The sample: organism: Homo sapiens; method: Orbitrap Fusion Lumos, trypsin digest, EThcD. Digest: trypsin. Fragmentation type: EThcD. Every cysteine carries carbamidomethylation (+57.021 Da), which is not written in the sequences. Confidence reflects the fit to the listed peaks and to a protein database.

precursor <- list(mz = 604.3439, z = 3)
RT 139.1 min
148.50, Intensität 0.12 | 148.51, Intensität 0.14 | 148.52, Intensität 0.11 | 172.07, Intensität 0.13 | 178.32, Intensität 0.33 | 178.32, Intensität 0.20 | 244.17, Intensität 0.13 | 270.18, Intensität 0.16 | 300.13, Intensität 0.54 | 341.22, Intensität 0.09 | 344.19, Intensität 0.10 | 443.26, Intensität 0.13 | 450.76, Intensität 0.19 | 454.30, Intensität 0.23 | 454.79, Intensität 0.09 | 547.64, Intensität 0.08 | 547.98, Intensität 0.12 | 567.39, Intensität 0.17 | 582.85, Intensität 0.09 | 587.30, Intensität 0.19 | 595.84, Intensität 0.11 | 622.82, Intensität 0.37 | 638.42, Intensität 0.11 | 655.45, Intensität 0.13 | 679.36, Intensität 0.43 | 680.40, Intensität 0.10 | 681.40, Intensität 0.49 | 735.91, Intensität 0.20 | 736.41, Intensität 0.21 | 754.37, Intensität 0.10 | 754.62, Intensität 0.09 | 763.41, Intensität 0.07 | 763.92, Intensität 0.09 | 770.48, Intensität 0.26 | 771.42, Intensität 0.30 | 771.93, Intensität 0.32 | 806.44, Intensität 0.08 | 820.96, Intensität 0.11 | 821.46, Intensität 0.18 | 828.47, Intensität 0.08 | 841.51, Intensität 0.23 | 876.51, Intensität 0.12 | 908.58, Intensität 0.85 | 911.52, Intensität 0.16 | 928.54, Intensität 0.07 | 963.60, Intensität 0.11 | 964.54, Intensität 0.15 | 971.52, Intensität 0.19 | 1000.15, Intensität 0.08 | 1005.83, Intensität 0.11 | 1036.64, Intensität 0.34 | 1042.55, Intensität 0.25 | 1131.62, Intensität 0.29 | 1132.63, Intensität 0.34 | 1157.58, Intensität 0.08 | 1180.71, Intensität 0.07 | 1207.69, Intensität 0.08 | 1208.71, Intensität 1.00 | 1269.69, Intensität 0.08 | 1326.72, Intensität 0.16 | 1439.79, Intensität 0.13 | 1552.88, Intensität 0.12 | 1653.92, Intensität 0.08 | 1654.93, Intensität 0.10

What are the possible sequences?
GLVAIIADASGFHGLITR
Certainty: firm

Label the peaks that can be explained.
| m/z | ion |
|---|---|
| 681.40 | z6+H |
| 679.36 | y13²⁺ |
| 622.82 | y12²⁺ |
| 1132.63 | c12 |
| 771.93 | y15²⁺ iso1 |
| 771.42 | y15²⁺ |
| 1131.62 | c12-H |
| 770.48 | c8 |
| 1042.55 | z10 |
| 454.30 | b5 |
| 841.51 | c9 |
| 736.41 | y14²⁺ iso1 |
| 735.91 | y14²⁺ |
| 971.52 | z9 |
| 587.30 | y11²⁺ |
| 450.76 | y8²⁺ |
| 821.46 | y16²⁺ iso1 |
| 567.39 | b6 |
| 270.18 | b3 |
| 911.52 | b10 |
| 1326.72 | c14 |
| 655.45 | c7 |
| 1439.79 | c15 |
| 1552.88 | c16 |
| 547.98 | y16³⁺ iso1 |
| 638.42 | b7 |
| 820.96 | y16²⁺ |
| 680.40 | z6 |
| 1654.93 | c17 iso1 |
| 341.22 | b4 |
| 763.92 | z15²⁺ iso1 |
| 1269.69 | c13 |
| 1157.58 | z11 |
| 547.64 | y16³⁺ |
| 828.47 | z7+H |
| 1653.92 | c17 |
| 763.41 | z15²⁺ |
| 928.54 | c10 |